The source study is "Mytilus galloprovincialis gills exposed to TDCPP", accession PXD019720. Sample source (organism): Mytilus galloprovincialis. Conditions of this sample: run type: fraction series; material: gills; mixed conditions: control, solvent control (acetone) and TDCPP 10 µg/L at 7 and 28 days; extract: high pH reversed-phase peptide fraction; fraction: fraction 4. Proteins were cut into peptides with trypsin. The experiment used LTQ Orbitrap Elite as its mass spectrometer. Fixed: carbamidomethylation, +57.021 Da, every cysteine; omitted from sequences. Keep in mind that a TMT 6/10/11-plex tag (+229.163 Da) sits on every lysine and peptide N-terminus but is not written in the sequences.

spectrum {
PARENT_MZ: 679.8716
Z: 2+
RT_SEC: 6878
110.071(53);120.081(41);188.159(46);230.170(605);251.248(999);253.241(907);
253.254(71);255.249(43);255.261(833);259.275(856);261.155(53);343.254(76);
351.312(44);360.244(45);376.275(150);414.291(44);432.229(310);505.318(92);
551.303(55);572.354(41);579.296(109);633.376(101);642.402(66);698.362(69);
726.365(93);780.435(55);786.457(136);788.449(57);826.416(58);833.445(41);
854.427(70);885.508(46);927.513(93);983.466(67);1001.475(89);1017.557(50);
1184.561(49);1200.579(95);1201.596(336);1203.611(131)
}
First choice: SDFFQEK - 0.99
Molecular formula: C57[13C]8H97N11[15N]2O18
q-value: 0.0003
Residues the ladder does not order: S1-D2
Peak assignments: 120.081 (imm. F); 230.170 (whole tag); 376.275 (y1); 432.229 (b2); 505.318 (y2); 551.303 (a3); 579.296 (b3); 633.376 (y3); 726.365 (b4); 854.427 (b5); 927.513 (y5); 983.466 (b6)